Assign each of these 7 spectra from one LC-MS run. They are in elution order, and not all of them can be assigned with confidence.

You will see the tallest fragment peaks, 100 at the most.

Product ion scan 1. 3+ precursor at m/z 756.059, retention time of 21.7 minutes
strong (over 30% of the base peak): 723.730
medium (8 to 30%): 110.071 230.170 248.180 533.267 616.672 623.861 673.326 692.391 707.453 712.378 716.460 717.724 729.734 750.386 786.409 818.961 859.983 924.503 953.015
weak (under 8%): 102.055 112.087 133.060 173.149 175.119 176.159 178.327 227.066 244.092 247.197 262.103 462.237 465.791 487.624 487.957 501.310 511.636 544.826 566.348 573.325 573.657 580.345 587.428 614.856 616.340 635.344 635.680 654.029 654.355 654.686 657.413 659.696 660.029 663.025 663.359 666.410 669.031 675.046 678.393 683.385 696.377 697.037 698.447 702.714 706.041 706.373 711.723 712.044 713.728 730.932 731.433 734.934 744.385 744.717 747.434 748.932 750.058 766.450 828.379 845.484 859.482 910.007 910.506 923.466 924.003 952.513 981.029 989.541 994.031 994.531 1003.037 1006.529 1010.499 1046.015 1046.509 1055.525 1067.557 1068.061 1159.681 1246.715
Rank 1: [+229.1629]-K[+229.1629]EEK[+229.1629]Q[+0.9840]EAGEEGTEN
Confidence in the match: 95%
PTMs: a TMT 6/10/11-plex tag on the N-terminus, a TMT 6/10/11-plex tag on K1, a TMT 6/10/11-plex tag on K4 and deamidation on Q5 | Cleavages seen: 9 of 13 | Species: Mus musculus
Identified fragments: E immonium = 102.055 | y(1) = 133.060 | intact tag = 230.170 | y(2)-H2O = 244.092 | y(2) = 262.103 | b(1) = 587.428 | b(5)^2 = 666.410 | b(6)^2 = 730.932 | b(6)^2 isotope = 731.433 | prec-H2O^3 = 750.058 | prec-NH3^3 = 750.386 | b(7)^2 = 766.450 | b(9)^2 = 859.482 | b(9)^2 isotope = 859.983 | b(10)^2 = 924.003 | b(10)^2 isotope = 924.503 | b(11)^2 = 952.513 | b(12)-H2O^2 = 994.031 | b(12)-NH3^2 = 994.531 | b(12)^2 = 1003.037 | b(13)^2 = 1067.557 | b(13)^2 isotope = 1068.061

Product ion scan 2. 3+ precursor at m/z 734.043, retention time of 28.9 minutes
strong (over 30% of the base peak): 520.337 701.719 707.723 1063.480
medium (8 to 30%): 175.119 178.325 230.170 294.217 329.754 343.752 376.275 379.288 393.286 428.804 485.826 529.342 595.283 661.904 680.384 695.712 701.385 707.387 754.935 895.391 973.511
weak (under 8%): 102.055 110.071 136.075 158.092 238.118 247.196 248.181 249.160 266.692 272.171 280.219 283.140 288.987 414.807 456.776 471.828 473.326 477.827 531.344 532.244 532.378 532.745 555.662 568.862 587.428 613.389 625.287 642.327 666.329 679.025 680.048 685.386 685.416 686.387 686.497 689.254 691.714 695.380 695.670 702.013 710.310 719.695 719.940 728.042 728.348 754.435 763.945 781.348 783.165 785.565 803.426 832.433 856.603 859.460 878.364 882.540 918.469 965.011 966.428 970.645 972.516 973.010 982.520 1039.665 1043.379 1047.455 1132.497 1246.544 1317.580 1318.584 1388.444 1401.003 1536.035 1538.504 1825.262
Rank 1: [+229.1629]-K[+229.1629]VVANS[+79.9663]PANADYQER
Confidence in the match: 99%
PTMs: a TMT 6/10/11-plex tag on the N-terminus, a TMT 6/10/11-plex tag on K1 and phosphorylation on S6 | Cleavages seen: 12 of 14 | Peptide ends: one end was not made by the enzyme
Identified fragments: E immonium = 102.055 | Y immonium = 136.075 | y(1)-NH3 = 158.092 | y(1) = 175.119 | intact tag = 230.170 | internal PAN = 283.140 | b(1)^2 = 294.217 | b(2)^2 = 343.752 | b(3)^2 = 393.286 | b(4)^2 = 428.804 | b(5)^2 = 485.826 | b(6)-H3PO4^2 = 520.337 | y(9)^2 = 532.244 | y(9)^2 isotope = 532.745 | b(7)-H3PO4^2 = 568.862 | b(1) = 587.428 | y(4) = 595.283 | b(2) = 686.497 | prec-H3PO4^3 = 701.385 | y(5) = 710.310 | prec-H2O^3 = 728.042 | b(11)-H3PO4^2 = 754.435 | b(11)-H3PO4^2 isotope = 754.935 | y(6) = 781.348 | b(3) = 785.565 | b(11)^2 = 803.426 | b(4) = 856.603 | y(7)-NH3 = 878.364 | y(7) = 895.391 | y(8) = 966.428 | b(5) = 970.645 | b(6)-H3PO4 = 1039.665 | y(9) = 1063.480 | y(10)-H3PO4 = 1132.497 | y(11)-H3PO4 = 1246.544 | y(12)-H3PO4 = 1317.580

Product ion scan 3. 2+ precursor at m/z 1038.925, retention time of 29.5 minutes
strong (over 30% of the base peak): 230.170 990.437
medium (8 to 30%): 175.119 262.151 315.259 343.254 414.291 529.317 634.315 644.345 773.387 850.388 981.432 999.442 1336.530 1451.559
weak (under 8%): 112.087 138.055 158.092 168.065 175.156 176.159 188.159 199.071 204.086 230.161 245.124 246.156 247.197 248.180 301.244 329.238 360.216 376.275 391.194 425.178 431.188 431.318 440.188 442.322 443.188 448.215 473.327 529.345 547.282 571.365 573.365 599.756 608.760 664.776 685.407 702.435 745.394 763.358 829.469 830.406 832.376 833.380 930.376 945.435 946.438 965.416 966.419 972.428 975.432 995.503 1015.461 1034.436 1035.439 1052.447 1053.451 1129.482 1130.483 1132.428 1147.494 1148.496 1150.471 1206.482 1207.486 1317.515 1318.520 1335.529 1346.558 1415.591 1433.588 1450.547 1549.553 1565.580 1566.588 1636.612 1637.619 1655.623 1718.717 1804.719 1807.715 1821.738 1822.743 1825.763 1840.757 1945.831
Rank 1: [+229.1629]-LADDEGDSDS[+79.9663]ESVGQ[+0.9840]SR
Confidence in the match: 90%
PTMs: a TMT 6/10/11-plex tag on the N-terminus, phosphorylation on S10 and deamidation on Q15 | Cleavages seen: 15 of 16 | Species: Mus musculus
Identified fragments: R-NH3 immonium = 112.087 | y(1)-NH3 = 158.092 | y(1) = 175.119 | intact tag = 230.170 | y(2)-NH3 = 245.124 | y(2) = 262.151 | a(1) = 315.259 | b(1) = 343.254 | y(3) = 391.194 | b(2) = 414.291 | y(4)-NH3 = 431.188 | y(4) = 448.215 | b(3) = 529.317 | y(5) = 547.282 | y(6) = 634.315 | b(4) = 644.345 | a(5) = 745.394 | y(7) = 763.358 | b(5) = 773.387 | b(6) = 830.406 | y(8)-H3PO4 = 832.376 | b(7) = 945.435 | b(7) isotope = 946.438 | y(10)-H3PO4 = 1034.436 | y(10)-H3PO4 isotope = 1035.439 | b(9)-H2O = 1129.482 | b(9)-H2O isotope = 1130.483 | b(9) = 1147.494 | b(9) isotope = 1148.496 | y(12)-H3PO4 = 1206.482 | y(12)-H3PO4 isotope = 1207.486 | y(13)-H3PO4 = 1335.529 | y(14)-H3PO4 = 1450.547 | y(15)-H3PO4 = 1565.580 | y(15)-H3PO4 isotope = 1566.588 | y(16)-H3PO4 = 1636.612

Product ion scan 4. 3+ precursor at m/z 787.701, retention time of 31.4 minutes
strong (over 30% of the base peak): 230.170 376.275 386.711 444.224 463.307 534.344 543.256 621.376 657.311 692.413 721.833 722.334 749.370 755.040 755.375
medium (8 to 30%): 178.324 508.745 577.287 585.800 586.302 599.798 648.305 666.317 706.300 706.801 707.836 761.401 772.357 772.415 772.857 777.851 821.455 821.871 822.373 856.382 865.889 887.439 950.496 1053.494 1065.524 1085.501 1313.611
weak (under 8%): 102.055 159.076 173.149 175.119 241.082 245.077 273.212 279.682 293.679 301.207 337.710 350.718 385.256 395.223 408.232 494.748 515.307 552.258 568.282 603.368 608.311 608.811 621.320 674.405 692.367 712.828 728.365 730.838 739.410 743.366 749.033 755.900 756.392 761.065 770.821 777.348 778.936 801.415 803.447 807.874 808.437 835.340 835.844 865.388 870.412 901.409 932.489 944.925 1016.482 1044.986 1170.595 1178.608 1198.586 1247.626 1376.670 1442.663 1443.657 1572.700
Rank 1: [+229.1629]-AREADDES[+79.9663]LDEQASASK[+229.1629] isolated at M+1
Confidence in the match: 99%
PTMs: a TMT 6/10/11-plex tag on the N-terminus, phosphorylation on S8 and a TMT 6/10/11-plex tag on K17 | Cleavages seen: 12 of 16 | Species: Mus musculus
Identified fragments: E immonium = 102.055 | internal AS = 159.076 | intact tag = 230.170 | internal DE = 245.077 | a(1) = 273.212 | b(3)^2 = 293.679 | b(1) = 301.207 | y(1) = 376.275 | b(5)^2 = 386.711 | b(6)^2 = 444.224 | y(2) = 463.307 | b(7)^2 = 508.745 | y(3) = 534.344 | b(8)-H3PO4^2 = 543.256 | b(9)-H3PO4^2 = 599.798 | y(4)-H2O = 603.368 | y(4) = 621.376 | b(10)-H3PO4^2 = 657.311 | y(5)-H2O = 674.405 | y(5) = 692.413 | b(10)^2 = 706.300 | b(10)^2 isotope = 706.801 | b(11)-H3PO4^2 = 721.833 | b(11)-H3PO4^2 isotope = 722.334 | b(11)^2 = 770.821 | b(5) = 772.415 | y(6)-NH3 = 803.447 | b(6)-NH3 = 870.412 | b(6) = 887.439 | y(7)-NH3 = 932.489 | b(7) = 1016.482 | b(8)-H3PO4 = 1085.501 | b(9)-H3PO4 = 1198.586 | b(10)-H3PO4 = 1313.611 | b(11)-H3PO4 = 1442.663 | b(11)-H3PO4 isotope = 1443.657

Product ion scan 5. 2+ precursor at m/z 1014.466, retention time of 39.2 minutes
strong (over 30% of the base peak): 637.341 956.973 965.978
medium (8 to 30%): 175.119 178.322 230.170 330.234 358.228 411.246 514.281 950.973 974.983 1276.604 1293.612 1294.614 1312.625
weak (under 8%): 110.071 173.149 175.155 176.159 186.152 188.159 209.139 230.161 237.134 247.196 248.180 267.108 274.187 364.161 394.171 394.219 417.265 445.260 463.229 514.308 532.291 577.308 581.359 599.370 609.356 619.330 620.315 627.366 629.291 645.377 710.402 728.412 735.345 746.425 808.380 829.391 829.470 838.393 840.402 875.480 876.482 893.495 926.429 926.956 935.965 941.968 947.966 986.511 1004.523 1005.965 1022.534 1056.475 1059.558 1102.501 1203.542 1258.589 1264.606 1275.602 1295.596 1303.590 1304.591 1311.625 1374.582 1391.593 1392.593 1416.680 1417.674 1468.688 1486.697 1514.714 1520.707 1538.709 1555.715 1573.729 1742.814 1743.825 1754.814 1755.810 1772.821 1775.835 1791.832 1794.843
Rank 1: [+229.1629]-QSSLTFQ[+0.9840]S[+79.9663]SDPEHVR
Confidence in the match: 90%
PTMs: a TMT 6/10/11-plex tag on the N-terminus, deamidation on Q7 and phosphorylation on S8 | Cleavages seen: 11 of 14 | Species: Mus musculus
Identified fragments: H immonium = 110.071 | y(1) = 175.119 | internal HV-CO = 209.139 | intact tag = 230.170 | internal HV = 237.134 | internal EH = 267.108 | y(2) = 274.187 | a(1) = 330.234 | b(1) = 358.228 | internal PEH = 364.161 | y(3)-NH3 = 394.219 | y(3) = 411.246 | a(2) = 417.265 | b(2) = 445.260 | internal PEHV = 463.229 | b(3)-H2O = 514.281 | b(3) = 532.291 | y(5)-H2O = 619.330 | y(5)-NH3 = 620.315 | b(4)-H2O = 627.366 | y(5) = 637.341 | b(4) = 645.377 | b(5)-H2O = 728.412 | y(6)-NH3 = 735.345 | b(5) = 746.425 | b(6)-H2O = 875.480 | b(6)-H2O isotope = 876.482 | b(6) = 893.495 | b(7)-H2O = 1004.523 | b(7) = 1022.534 | b(10)-H3PO4 = 1293.612 | b(10)-H3PO4 isotope = 1294.614 | b(10) = 1391.593

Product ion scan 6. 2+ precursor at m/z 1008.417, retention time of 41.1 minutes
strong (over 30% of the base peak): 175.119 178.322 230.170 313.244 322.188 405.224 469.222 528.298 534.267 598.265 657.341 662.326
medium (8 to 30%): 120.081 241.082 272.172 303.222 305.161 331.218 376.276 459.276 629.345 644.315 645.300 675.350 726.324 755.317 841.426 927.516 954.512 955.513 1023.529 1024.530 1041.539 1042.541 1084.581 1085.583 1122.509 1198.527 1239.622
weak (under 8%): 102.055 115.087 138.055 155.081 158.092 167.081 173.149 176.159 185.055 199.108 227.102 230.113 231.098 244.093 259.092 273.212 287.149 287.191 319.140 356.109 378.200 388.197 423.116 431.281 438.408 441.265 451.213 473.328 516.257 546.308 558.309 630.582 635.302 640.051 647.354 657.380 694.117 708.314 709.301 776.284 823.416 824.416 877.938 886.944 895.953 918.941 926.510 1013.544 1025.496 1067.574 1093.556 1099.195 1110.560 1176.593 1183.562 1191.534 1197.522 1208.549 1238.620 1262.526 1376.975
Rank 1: [+229.1629]-TQSEPS[+79.9663]LSC[+45.9877]QEM[+15.9949]FR isolated at M+2
Confidence in the match: 70%
Alternatives: [+229.1629]-TQS[+79.9663]EPSLSC[+45.9877]QEM[+15.9949]FR isolated at M+2 (15%); [+229.1629]-TQSEPSLS[+79.9663]C[+45.9877]QEM[+15.9949]FR isolated at M+2 (10%)
Species: Mus musculus
Identified fragments (top candidate): E immonium = 102.055 | F immonium = 120.081 | y(1)-NH3 = 158.092 | y(1) = 175.119 | intact tag = 230.170 | a(1) = 303.222 | y(2)-NH3 = 305.161 | y(2) = 322.188 | b(1) = 331.218 | y(3)-CH4SO = 405.224 | a(2) = 431.281 | b(2)-H2O = 441.265 | y(3)-H2O = 451.213 | b(2) = 459.276 | y(3) = 469.222 | b(3)-H2O = 528.298 | y(4)-CH4SO = 534.267 | b(3) = 546.308 | y(4) = 598.265 | a(4) = 647.354 | b(4)-H2O = 657.341 | y(5)-CH4SO = 662.326 | b(4) = 675.350 | y(5)-H2O = 708.314 | y(5)-NH3 = 709.301 | y(5) = 726.324 | b(6)-H3PO4 = 841.426 | b(7)-H3PO4 = 954.512 | b(7)-H3PO4 isotope = 955.513 | b(8)-H3PO4 = 1041.539 | b(8)-H3PO4 isotope = 1042.541

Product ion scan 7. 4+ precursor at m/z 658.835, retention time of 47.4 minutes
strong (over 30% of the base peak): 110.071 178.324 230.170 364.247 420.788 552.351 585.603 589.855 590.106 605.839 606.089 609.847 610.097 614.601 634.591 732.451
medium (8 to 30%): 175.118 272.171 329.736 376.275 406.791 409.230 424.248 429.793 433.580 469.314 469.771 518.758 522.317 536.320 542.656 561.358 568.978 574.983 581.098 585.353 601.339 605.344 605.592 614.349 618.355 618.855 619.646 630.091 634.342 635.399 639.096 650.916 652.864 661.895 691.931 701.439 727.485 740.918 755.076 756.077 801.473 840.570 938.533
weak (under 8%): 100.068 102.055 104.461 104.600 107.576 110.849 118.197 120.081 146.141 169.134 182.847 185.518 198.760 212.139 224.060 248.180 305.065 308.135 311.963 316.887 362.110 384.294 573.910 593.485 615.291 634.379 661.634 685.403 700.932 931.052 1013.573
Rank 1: [+229.1629]-AK[+229.1629]S[+79.9663]LPPS[+79.9663]PVTHS[+79.9663]PLLHPR
Confidence in the match: 90%
PTMs: a TMT 6/10/11-plex tag on the N-terminus, a TMT 6/10/11-plex tag on K2, phosphorylation on S3, phosphorylation on S7 and phosphorylation on S12 | Cleavages seen: 8 of 17 | Species: Mus musculus
Identified fragments: H immonium = 110.071 | y(1) = 175.118 | intact tag = 230.170 | y(2) = 272.171 | b(2)^2 = 329.736 | internal PPS[+79.9663] = 362.110 | b(3)-H3PO4^2 = 364.247 | y(3) = 409.230 | b(4)-H3PO4^2 = 420.788 | b(5)-H3PO4^2 = 469.314 | y(8)^2 = 518.758 | y(4) = 522.317 | b(7)-H3PO4^2 = 601.339 | y(11)-H3PO4^2 = 618.355 | y(11)-H3PO4^2 isotope = 618.855 | prec-H3PO4^4 = 634.342 | prec-H3PO4^4 isotope = 634.591 | y(5) = 635.399 | b(3)-H3PO4 = 727.485 | y(6) = 732.451 | y(7)-H3PO4 = 801.473 | b(4)-H3PO4 = 840.570

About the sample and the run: The origin of the sample is Mus musculus. Recorded for this sample: strain: C57BL/6J; material: quadriceps muscle; extract: TiO2 phosphopeptide enrichment (acetyl-lysine flow-through); sex: female; mixed groups: young, aged, aged + Corylin, pooled reference. The proteins were cleaved with trypsin. Mass spectrometer used: Orbitrap Fusion Lumos.